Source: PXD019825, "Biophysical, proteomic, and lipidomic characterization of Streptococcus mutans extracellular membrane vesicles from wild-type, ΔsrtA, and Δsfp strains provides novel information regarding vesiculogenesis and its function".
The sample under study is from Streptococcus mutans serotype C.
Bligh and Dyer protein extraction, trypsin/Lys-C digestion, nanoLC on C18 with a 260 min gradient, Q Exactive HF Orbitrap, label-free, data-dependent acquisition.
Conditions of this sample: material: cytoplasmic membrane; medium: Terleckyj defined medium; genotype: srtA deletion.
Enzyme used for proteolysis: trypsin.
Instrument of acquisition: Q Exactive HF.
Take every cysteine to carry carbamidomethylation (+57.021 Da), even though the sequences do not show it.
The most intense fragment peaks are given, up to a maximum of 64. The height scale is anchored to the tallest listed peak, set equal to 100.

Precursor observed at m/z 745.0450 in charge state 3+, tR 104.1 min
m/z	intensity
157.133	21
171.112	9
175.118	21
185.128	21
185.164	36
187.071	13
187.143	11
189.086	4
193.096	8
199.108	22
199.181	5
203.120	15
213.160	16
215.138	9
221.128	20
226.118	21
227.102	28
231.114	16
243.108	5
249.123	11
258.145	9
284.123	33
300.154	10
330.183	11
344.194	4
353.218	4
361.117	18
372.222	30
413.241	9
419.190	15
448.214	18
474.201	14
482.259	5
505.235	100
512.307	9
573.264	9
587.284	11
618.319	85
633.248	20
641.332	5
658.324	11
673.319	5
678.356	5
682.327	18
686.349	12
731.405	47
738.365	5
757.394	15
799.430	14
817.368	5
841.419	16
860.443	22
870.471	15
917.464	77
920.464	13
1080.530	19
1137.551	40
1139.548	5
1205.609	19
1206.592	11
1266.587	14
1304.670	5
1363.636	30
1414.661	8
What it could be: unidentified
Measured neutral mass: 2232.113 Da